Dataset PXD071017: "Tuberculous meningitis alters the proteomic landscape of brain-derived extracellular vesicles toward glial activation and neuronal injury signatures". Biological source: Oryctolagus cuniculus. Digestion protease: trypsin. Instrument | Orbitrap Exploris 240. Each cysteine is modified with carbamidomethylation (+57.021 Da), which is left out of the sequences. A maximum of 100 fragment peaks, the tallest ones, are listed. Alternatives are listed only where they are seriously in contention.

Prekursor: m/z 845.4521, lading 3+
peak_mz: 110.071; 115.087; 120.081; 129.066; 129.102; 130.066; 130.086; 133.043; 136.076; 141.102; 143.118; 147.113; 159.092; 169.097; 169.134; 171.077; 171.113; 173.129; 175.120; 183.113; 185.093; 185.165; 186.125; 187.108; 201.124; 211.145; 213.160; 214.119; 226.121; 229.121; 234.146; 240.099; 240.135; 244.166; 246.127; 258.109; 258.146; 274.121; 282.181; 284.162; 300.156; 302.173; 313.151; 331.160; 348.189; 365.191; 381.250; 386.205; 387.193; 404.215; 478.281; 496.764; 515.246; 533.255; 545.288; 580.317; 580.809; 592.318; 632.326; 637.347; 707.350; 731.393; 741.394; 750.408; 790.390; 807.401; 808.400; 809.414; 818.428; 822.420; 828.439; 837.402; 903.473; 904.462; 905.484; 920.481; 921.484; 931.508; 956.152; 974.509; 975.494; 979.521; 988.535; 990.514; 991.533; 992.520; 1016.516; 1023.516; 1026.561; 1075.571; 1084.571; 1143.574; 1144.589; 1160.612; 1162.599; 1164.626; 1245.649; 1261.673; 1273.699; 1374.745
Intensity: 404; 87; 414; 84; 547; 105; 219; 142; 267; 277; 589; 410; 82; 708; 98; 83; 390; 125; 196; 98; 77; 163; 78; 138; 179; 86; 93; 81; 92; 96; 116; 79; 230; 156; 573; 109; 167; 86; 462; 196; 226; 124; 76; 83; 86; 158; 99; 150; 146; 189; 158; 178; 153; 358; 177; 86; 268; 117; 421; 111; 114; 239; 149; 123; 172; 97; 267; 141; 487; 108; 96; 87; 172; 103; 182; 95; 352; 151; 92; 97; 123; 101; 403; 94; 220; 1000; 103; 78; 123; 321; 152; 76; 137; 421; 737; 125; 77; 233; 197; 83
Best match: AVGHINN[Deamidated]TIAPALVSSGLSVVEQEK 85% or AVGHIN[Deamidated]NTIAPALVSSGLSVVEQEK 10%
PTMs: deamidation on N7
Explained intensity: 71%
Taxon: Oryctolagus cuniculus
Observed mass: 2533.334 Da
Order not fixed by the main ion series: A1-V2, G3-H4, Q23-E24
Interpreted peaks (first sequence): 147.113 y1 +K, 404.215 y3 +QE, 533.255 y4 +E, 632.326 y5 +V, 731.393 y6 +V, 818.428 y7 +S, 931.508 y8 +L, 988.535 y9 +G, 1075.571 y10 +S, 1162.599 y11 +S, 1261.673 y12 +V, 1374.745 y13 +L, 171.113 b2 +AV, 365.191 b4 +GH, 478.281 b5 +I, 592.318 b6 +N, 707.350 b7 +N[Deamidated], 808.400 b8 +T, 921.484 b9 +I, 992.520 b10 +A, 496.764 b10(2+), 545.288 b11(2+) +P, 1160.612 b12 +A, 580.809 b12(2+), 1273.699 b13 +L, 637.347 b13(2+), 129.102 y1-H2O, 130.086 y1-NH3, 258.146 y2-H2O, 130.066 y2-NH3(2+), 386.205 y3-H2O, 387.193 y3-NH3, 515.246 y4-H2O, 1144.589 y11-H2O, 790.390 b8-H2O, 903.473 b9-H2O, 904.462 b9-NH3, 974.509 b10-H2O, 975.494 b10-NH3, 1143.574 b12-NH3, 143.118 a2, 141.102 internal AP-CO, 169.097 internal AP, 173.129 internal LS-CO, 183.113 internal LS-H2O, 185.165 internal LV-CO, 187.108 internal VS, 201.124 internal LS, 213.160 internal LV, 229.121 internal VE, 240.099 internal EQ-H2O, 240.135 internal APA, 258.109 internal EQ, 282.181 internal IAP, 331.160 internal VSSG, 381.250 internal PALV, 110.071 immonium H